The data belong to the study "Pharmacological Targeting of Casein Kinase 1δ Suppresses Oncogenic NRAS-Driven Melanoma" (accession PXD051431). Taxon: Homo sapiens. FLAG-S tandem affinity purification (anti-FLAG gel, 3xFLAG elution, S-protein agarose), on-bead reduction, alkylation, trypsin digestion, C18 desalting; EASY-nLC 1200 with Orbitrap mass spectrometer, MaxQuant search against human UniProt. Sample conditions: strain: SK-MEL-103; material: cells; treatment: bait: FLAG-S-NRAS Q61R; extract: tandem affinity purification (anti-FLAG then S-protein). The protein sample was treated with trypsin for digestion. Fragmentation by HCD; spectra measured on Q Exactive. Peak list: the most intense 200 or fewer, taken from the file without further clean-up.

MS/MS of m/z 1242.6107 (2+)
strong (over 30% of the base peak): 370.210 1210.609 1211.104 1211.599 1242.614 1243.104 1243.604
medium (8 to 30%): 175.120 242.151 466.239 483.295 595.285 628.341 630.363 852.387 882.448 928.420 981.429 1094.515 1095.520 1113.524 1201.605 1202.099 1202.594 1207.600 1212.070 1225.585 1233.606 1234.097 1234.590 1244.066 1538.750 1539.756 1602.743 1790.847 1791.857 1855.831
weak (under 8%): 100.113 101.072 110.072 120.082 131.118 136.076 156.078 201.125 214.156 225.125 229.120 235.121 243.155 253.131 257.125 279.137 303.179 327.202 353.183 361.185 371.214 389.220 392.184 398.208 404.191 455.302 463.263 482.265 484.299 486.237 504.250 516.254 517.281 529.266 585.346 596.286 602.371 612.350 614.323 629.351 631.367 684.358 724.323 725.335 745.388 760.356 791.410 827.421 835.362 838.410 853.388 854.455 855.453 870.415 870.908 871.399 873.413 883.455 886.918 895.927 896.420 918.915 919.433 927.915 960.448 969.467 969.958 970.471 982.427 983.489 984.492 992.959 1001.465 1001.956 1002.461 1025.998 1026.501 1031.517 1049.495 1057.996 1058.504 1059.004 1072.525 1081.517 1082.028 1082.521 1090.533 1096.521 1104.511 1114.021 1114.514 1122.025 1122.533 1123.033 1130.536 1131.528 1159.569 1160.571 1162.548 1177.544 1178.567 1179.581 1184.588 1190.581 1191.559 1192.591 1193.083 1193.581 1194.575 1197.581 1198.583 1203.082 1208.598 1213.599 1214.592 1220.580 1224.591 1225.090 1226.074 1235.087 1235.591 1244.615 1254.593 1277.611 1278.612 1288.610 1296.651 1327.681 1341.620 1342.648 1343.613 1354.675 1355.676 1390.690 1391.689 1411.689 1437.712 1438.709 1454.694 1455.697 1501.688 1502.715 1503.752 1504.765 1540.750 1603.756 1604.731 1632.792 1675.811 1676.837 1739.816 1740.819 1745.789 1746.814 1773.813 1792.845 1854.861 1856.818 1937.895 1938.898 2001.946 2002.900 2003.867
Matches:
1. LQQLFN(+0.98)HTM(+15.99)FILEQEEYQR [confident, 99%]
Modifications: deamidation on N6 and oxidation on M9 | Chemical formula: C111H166N28O35S | Mass error: +11.2 ppm | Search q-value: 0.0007
Fragment matches:
ion	m/z
immonium Q	101.072
immonium H	110.072
immonium F	120.082
immonium Y	136.076
y1	175.120
a2	214.156
b2-NH3	225.125
b2	242.151
b2+i	243.155
int QQ	257.125
y2	303.179
b3-NH3	353.183
b3	370.210
b3+i	371.214
int QLF	389.220
a4	455.302
y3	466.239
b4	483.295
b4+i	484.299
int QLFN(+0.98)	504.250
int QQLF	517.281
y4	595.285
y4+i	596.286
a5	602.371
b5-H2O	612.350
b5	630.363
b5+i	631.367
y5	724.323
b6	745.388
y6-NH3	835.362
y13-CH4SO²⁺	838.410
y6	852.387
y6+i	853.388
a7	854.455
a7+i	855.453
y13²⁺	870.415
b7	882.448
b7+i	883.455
y14-CH4SO²⁺	895.927
y14-CH4SO²⁺+i	896.420
y14-H2O²⁺	918.915
y14²⁺	927.915
y14²⁺+i	928.420
y7	981.429
y7+i	982.427
b8	983.489
b8+i	984.492
y15-NH3²⁺	992.959
y15²⁺	1001.465
y16-CH4SO²⁺	1025.998
y16-CH4SO²⁺+i	1026.501
y16-NH3²⁺	1049.495
y16²⁺	1057.996
y16²⁺+i	1058.504
y16²⁺+2i	1059.004
y8	1094.515
y8+i	1095.520
y8+2i	1096.521
b9-NH3	1113.524
y17²⁺	1122.025
y17²⁺+i	1122.533
y17²⁺+2i	1123.033
b9	1130.536
y18-NH3²⁺	1177.544
y9-NH3	1190.581
y9	1207.600
y9+i	1208.598
p-CH4SO²⁺	1210.609
p-CH4SO²⁺+i	1211.104
p-CH4SO²⁺+2i	1211.599
b10-CH4SO	1213.599
b10-CH4SO+i	1214.592
p-H2O²⁺	1233.606
p-NH3²⁺	1234.097
p-NH3²⁺+i	1234.590
p-NH3²⁺+2i	1235.087
p-NH3²⁺+3i	1235.591
b10	1277.611
b10+i	1278.612
y10	1354.675
y10+i	1355.676
b11	1390.690
b11+i	1391.689
y11-CH4SO	1437.712
y11-CH4SO+i	1438.709
y11	1501.688
b12	1503.752
b12+i	1504.765
y12-CH4SO	1538.750
y12-CH4SO+i	1539.756
y12-CH4SO+2i	1540.750
y12	1602.743
y12+i	1603.756
b13	1632.792
y13-CH4SO	1675.811
y13	1739.816
y13+i	1740.819
y14-CH4SO	1790.847
y14-CH4SO+i	1791.857
y14-CH4SO+2i	1792.845
y14	1854.861
b16-NH3	2001.946